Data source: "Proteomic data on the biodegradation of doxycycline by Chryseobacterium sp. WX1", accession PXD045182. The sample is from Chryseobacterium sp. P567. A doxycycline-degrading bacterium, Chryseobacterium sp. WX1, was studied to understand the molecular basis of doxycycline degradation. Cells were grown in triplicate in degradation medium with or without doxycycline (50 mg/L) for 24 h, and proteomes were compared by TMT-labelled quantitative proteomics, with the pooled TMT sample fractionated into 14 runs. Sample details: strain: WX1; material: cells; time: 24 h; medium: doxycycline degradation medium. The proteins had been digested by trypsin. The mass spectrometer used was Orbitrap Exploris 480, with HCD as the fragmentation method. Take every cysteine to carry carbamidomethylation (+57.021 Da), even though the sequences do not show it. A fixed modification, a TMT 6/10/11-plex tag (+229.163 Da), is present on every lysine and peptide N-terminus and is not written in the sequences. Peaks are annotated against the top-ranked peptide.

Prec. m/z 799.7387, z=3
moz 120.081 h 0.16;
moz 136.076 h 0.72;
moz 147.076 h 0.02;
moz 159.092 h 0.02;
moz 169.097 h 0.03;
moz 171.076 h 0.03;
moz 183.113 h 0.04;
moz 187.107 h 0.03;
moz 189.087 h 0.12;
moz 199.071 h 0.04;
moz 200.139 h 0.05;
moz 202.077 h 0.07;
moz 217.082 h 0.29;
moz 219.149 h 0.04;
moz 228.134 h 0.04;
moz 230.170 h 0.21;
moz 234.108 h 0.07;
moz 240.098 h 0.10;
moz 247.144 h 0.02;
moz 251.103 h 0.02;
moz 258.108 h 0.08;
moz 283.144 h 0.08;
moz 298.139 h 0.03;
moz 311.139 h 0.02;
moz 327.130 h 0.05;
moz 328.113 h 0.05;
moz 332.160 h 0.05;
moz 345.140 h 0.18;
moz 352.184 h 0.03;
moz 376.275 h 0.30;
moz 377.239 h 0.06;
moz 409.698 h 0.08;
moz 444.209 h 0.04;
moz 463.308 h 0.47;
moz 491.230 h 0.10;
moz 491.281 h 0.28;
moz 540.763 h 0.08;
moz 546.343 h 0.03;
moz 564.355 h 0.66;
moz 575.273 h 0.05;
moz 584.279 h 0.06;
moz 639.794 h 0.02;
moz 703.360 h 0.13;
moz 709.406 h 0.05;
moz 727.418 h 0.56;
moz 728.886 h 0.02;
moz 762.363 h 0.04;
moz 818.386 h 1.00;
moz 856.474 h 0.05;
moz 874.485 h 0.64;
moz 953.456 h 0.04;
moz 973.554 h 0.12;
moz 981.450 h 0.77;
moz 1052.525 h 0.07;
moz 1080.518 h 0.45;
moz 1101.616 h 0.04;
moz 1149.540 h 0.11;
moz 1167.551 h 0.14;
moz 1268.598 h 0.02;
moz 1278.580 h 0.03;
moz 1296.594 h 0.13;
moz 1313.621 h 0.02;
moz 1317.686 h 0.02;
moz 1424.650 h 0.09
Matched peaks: 376.275 (y1 +K) | 463.308 (y2 +S) | 564.355 (y3 +T) | 727.418 (y4 +Y) | 874.485 (y5 +F) | 973.554 (y6 +V) | 1101.616 (y7 +Q) | 1317.686 (y9 +SE) | 377.239 (b1 +F) | 491.281 (b2 +N) | 703.360 (b4 +PD) | 818.386 (b5 +D) | 981.450 (b6 +Y) | 1080.518 (b7 +V) | 1167.551 (b8 +S) | 1296.594 (b9 +E) | 1424.650 (b10 +Q) | 546.343 (y3-H2O) | 709.406 (y4-H2O) | 856.474 (y5-H2O) | 1149.540 (b8-H2O) | 1278.580 (b9-H2O) | 953.456 (a6) | 1052.525 (a7) | 1268.598 (a9) | 169.097 (internal VS-H2O) | 171.076 (internal TS-H2O) | 187.107 (internal VS) | 189.087 (internal TS) | 199.071 (internal SE-H2O) | 200.139 (internal QV-CO) | 217.082 (internal SE) | 219.149 (internal VF-CO) | 228.134 (internal QV) | 240.098 (internal EQ-H2O) | 247.144 (internal VF) | 258.108 (internal EQ) | 283.144 (internal FY-CO) | 311.139 (internal FY) | 327.130 (internal NPD) | 328.113 (internal PDD) | 345.140 (internal SEQ) | 444.209 (internal VSEQ) | 120.081 (F immonium) | 136.076 (Y immonium) | 230.170 (intact tag)
Interpretation: FNPDDYVSEQVFYTSK (confidence 0.99)
Modifications: only the fixed ones
Precursor error: +0.0 ppm
Explained intensity: 91%
Bonds covered: 14 of 15
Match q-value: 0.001